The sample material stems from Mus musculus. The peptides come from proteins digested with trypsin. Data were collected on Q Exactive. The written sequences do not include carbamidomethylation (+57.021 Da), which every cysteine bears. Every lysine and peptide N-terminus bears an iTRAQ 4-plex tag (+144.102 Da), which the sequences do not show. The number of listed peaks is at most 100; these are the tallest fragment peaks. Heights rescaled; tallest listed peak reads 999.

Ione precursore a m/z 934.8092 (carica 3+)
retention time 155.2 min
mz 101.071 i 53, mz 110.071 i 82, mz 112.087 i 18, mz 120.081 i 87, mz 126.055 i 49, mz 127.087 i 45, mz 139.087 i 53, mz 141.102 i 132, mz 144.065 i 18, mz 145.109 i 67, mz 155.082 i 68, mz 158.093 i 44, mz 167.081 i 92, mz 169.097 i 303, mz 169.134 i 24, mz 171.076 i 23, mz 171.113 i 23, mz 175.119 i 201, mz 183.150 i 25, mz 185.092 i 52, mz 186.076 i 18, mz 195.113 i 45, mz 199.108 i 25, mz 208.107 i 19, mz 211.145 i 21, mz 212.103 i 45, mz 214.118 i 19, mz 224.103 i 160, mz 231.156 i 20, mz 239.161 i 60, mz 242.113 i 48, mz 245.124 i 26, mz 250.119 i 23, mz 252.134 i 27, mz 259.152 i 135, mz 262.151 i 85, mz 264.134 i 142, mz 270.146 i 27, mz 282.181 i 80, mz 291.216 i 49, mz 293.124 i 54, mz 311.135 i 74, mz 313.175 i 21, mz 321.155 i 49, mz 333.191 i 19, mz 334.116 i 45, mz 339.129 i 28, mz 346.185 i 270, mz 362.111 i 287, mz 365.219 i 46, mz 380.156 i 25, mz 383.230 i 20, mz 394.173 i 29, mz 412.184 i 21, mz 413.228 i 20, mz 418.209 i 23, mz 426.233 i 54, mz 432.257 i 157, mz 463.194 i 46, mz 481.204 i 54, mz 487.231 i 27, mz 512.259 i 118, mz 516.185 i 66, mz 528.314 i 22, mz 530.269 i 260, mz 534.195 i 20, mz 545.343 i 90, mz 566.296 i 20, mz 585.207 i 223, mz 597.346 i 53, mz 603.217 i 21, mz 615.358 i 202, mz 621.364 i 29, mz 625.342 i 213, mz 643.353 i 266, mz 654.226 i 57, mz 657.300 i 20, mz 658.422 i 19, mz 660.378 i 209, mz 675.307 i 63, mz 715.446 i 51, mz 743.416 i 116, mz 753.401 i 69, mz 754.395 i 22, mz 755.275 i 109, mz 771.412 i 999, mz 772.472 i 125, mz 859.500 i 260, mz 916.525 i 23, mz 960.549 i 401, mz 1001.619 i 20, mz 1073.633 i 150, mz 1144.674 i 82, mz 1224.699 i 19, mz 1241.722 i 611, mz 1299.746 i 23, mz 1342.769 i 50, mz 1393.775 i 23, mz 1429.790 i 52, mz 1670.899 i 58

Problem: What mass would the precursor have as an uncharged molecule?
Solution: Multiplying (m/z − 1.00728) by 3 gives a neutral mass of 2801.406 Da.

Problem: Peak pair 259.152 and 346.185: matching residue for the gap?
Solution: The gap comes to 87.033. The residue that fits is serine (S), residue mass 87.032.

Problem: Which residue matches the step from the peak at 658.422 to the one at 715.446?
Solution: Observed 57.024, residue mass 57.021, matched to glycine (G).

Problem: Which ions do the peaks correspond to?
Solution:
y1 +R 175.12
y2 +S 262.15
y4 +GL 432.26
y5 +L 545.34
y6 +I 658.42
y7 +G 715.45
y8 +G 772.47
y9 +S 859.50
y10 +T 960.55
y11 +L 1073.63
y12 +A 1144.67
y13 +P 1241.72
y13^2 621.36
y14 +T 1342.77
y15 +S 1429.79
y18 +PGS 1670.90
b1 +N 259.15
b2 +S 346.19
b4 +PS 530.27
b5 +L 643.35
b6 +Q 771.41
y1-NH3 158.09
y2-NH3 245.12
y5-NH3 528.31
y13-NH3 1224.70
b4-H2O 512.26
b5-H2O 625.34
b6-H2O 753.40
a1 231.16
a5 615.36
a6 743.42
int(PG-CO) 127.09
int(PA-CO) 141.10
int(PG) 155.08
int(SP-H2O) 167.08
int(PA) 169.10
int(GI) 171.11
int(SP) 185.09
int(PP) 195.11
int(TP) 199.11
int(PGS-H2O) 224.10
int(PGS) 242.11
int(TPA-H2O) 252.13
int(TPA) 270.15
int(PAL) 282.18
int(PPS[Phospho]) 362.11
int(TPAL) 383.23
int(PSLQ) 426.23
int(PPS[Phospho]PG) 516.19
int(PPS[Phospho]PGS) 603.22
Imm-Q 101.07
Imm-R-NH3 112.09
whole tag 145.11

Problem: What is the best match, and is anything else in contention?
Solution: NSPSLQPPS[Phospho]PGSSTPALTSGGILGLSR, probability 0.95

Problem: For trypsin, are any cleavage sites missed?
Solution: It has none.

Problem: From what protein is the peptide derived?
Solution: Rho guanine nucleotide exchange factor 40 (Arhgef40, Q3UPH7), residues 1477 to 1503.